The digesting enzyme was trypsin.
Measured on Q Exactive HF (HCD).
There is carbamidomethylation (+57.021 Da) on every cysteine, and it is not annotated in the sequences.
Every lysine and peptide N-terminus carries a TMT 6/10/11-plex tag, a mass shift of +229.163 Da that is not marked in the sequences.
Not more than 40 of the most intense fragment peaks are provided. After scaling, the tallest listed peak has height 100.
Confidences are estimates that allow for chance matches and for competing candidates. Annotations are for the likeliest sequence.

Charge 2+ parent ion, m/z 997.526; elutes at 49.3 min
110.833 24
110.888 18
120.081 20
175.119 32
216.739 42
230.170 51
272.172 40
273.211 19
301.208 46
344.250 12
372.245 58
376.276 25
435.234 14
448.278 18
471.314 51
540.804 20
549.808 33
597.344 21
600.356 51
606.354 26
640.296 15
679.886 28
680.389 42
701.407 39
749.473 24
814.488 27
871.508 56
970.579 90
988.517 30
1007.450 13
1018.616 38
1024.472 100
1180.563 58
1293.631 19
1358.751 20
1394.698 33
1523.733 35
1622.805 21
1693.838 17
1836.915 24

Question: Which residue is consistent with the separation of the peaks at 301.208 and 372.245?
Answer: The gap comes to 71.037. The residue that fits is alanine (A), residue mass 71.037.

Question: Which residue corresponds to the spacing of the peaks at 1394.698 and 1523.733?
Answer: Spacing 129.035 -> glutamate (E), residue mass 129.043.

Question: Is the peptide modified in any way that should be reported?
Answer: No modifications to list.

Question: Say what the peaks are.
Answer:
ion	m/z
imm F	120.08
y1+	175.12
cleaved tag	230.17
a1+	273.21
b1+	301.21
a2+	344.25
b2+	372.25
b3+	471.31
b4+	600.36
b5+	701.41
b6+	814.49
b7+	871.51
b8+	970.58
prec-H2O++	988.52
y9-NH3+	1007.45
y9+	1024.47
y11+	1180.56
y13+	1394.70
y14+	1523.73
y15+	1622.81
y16+	1693.84

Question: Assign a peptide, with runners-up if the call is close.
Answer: AAVETLGVPCFLGGMSR
Confidence: 99%
Runners-up: none

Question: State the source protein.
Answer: 2-hydroxyacyl-CoA lyase 2 (Ilvbl, A6K931), residues 346 to 362.

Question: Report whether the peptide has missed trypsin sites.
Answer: None.